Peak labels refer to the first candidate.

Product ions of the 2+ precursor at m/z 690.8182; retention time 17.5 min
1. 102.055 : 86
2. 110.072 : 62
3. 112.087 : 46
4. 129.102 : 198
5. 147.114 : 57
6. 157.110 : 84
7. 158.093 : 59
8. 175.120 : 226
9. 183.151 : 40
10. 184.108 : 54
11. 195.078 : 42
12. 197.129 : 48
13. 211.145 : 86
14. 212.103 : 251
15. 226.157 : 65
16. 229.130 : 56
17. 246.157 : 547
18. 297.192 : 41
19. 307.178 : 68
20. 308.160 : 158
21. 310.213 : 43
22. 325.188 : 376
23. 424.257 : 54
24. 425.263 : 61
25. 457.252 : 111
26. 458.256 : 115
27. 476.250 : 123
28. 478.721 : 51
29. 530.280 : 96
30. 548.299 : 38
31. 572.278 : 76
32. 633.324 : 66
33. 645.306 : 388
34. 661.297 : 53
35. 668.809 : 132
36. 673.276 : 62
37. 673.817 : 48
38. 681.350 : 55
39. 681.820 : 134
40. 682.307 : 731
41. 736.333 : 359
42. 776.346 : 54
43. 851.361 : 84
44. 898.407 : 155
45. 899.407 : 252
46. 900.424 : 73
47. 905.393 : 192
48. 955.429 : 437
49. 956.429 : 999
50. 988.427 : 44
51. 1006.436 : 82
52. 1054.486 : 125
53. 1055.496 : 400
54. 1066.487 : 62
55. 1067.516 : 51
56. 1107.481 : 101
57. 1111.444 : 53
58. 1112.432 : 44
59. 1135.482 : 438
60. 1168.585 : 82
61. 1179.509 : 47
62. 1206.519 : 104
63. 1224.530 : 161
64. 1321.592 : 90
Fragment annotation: y1+ +R = 175.120 | y2+ +A = 246.157 | y4+ +TE = 476.250 | y6+ +ME = 736.333 | y7+ +D = 851.361 | y9+ +ME = 1111.444 | y10+ +L = 1224.530 | b4+ = 530.280 | b5+ +D = 645.306 | b6+ +M = 776.346 | b7+ +E = 905.393 | b8+ +T = 1006.436 | b9+ +E = 1135.482 | b10+ +A = 1206.519 | y1-H2O+ = 157.110 | y1-NH3+ = 158.093 | y2-NH3+ = 229.130 | b8-H2O+ = 988.427 | a9+ = 1107.481 | precursor-H2O++ = 681.820 | precursor-NH3++ = 682.307 | imm E = 102.055 | imm R-NH3 = 112.087
Best hit: RLMEDMETEAR
Match probability: 0.99
Also possible: none close
Formula: C54H93N17O21S2
Monoisotopic mass: 1379.6173 Da
Cleavages seen: 9 of 10
Source protein: Methyl-accepting chemotaxis protein (C3Y92_00165, A0A4P6HIY5)
Location: 667-677
Order taken from the database: M3-E4

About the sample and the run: Sample details: material: cells; genotype: wild type; treatment: electron donor: methanol; dose: 20 mM; medium: sulfate basal medium with cobalt and vitamin B12; time: mid-exponential phase. The sample was digested using trypsin. Acquisition details: instrument Orbitrap Exploris 480, fragmentation HCD.